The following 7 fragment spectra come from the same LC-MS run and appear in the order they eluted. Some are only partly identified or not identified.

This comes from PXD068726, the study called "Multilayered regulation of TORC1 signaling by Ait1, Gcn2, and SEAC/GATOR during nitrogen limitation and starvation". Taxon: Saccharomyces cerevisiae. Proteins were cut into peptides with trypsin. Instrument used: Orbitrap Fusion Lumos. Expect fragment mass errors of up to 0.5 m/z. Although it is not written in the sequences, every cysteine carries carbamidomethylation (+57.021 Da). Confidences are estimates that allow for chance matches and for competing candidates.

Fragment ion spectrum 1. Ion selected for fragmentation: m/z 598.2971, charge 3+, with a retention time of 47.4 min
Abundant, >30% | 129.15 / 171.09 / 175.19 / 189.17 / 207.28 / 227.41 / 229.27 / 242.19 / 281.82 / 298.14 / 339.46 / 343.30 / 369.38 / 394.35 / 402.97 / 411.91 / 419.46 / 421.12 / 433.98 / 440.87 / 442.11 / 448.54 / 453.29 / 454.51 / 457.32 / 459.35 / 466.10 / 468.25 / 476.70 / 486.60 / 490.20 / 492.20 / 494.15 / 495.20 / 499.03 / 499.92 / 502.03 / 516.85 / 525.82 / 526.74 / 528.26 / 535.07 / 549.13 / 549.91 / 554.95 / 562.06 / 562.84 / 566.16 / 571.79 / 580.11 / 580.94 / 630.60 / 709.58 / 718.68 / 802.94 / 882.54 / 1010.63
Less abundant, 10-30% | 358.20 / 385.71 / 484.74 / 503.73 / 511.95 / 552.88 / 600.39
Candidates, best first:
- TSAPEAKKS[Phospho]DVAAPQGR, 0.95
Chemical formula: C71H122N23O29P
Error: +9.9 ppm
Bond coverage: 6 of 16
Peak identities:
175.19  y1
189.17  b2
457.32  y4
511.95  y14^3
528.26  y5
554.95  y10^2
802.94  y15^2

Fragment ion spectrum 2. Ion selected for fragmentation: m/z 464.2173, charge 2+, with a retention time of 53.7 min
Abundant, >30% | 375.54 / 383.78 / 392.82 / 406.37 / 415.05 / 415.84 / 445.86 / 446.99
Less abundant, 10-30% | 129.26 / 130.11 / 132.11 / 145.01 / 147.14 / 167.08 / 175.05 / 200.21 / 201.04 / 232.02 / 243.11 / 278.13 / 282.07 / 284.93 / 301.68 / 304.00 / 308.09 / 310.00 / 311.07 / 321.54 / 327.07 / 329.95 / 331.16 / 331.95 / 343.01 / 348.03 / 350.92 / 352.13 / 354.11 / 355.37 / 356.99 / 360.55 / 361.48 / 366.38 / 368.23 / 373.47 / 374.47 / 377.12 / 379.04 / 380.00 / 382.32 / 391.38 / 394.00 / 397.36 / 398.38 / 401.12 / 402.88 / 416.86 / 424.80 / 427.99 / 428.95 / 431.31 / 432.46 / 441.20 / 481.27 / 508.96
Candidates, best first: no confident match

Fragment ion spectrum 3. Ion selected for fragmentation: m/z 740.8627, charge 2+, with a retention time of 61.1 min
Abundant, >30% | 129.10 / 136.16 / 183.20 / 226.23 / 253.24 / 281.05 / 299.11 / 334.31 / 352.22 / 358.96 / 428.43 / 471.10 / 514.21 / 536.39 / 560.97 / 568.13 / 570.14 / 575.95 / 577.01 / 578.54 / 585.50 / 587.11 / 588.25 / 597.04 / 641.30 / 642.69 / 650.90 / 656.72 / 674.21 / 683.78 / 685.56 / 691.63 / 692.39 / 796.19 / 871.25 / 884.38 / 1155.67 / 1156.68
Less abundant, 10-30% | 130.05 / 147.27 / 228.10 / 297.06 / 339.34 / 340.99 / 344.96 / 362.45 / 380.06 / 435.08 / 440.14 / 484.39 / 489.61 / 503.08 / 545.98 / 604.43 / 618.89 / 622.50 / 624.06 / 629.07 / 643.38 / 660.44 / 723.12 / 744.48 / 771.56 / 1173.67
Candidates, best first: no peptide assigned

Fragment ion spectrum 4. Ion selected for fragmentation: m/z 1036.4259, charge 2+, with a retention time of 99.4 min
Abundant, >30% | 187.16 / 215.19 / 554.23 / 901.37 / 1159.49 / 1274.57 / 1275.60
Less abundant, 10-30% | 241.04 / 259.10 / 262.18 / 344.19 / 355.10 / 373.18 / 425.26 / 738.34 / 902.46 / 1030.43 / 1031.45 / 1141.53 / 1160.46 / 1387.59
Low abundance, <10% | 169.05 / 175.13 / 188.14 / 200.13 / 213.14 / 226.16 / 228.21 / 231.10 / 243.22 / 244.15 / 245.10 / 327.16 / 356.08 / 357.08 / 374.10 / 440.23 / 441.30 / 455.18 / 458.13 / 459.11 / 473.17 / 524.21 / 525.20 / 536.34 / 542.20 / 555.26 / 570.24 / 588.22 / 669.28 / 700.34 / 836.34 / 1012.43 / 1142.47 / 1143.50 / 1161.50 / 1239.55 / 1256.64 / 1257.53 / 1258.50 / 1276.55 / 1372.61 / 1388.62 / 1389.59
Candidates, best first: unidentified

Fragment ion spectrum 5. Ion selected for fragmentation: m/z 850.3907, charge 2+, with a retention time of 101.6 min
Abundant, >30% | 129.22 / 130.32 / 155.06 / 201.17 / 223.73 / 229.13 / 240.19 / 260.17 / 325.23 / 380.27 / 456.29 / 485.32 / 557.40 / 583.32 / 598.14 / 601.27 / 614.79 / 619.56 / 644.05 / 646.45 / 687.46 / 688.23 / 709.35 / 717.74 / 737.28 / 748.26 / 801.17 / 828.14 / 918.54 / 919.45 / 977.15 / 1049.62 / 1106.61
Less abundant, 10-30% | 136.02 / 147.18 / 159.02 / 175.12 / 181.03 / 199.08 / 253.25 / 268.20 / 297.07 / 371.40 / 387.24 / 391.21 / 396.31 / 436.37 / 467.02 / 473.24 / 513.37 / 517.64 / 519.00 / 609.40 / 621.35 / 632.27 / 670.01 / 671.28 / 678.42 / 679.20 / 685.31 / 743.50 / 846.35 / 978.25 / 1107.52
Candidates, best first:
- VEPGLGMGITSSQS[Phospho]EK, 0.40
- VEPGLGMGITSS[Phospho]QSEK, 0.35
- VEPGLGMGITS[Phospho]SQSEK, 0.15
- VEPGLGMGIT[Phospho]SSQSEK, 0.05
Peak identities (first sequence):
147.18  y1
201.17  a2
229.13  b2
473.24  y4-H3PO4
748.26  y7-H3PO4
846.35  y7
918.54  y9-H3PO4
1049.62  y10-H3PO4
1106.61  y11-H3PO4
1107.52  y11-H3PO4 13C

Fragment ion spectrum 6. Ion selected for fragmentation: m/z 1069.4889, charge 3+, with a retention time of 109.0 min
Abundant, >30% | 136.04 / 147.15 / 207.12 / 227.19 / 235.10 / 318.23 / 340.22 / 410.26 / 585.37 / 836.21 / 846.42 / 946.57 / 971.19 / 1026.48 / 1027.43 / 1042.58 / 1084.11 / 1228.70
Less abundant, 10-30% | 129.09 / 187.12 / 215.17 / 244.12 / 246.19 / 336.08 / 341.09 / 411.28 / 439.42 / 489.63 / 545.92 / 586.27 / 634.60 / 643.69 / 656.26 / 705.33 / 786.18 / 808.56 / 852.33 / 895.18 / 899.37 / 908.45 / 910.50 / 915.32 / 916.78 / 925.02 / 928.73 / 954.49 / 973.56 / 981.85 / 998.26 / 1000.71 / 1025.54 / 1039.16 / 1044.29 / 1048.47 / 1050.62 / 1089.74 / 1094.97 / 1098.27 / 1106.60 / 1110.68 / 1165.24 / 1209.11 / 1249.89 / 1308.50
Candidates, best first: unidentified

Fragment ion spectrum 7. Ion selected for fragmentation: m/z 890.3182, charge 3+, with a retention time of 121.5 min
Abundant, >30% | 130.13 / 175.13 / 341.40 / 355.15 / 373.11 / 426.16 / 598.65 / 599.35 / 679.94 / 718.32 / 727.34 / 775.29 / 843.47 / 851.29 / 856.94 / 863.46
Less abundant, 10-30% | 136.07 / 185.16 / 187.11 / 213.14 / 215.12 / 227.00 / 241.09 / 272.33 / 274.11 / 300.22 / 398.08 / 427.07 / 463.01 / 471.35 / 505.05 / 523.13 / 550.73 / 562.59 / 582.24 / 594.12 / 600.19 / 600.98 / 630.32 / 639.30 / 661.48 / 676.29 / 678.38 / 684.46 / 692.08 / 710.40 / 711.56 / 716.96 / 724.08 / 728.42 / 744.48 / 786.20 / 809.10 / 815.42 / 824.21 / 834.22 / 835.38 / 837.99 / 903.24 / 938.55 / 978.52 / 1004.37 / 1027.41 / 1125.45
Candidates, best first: no peptide assigned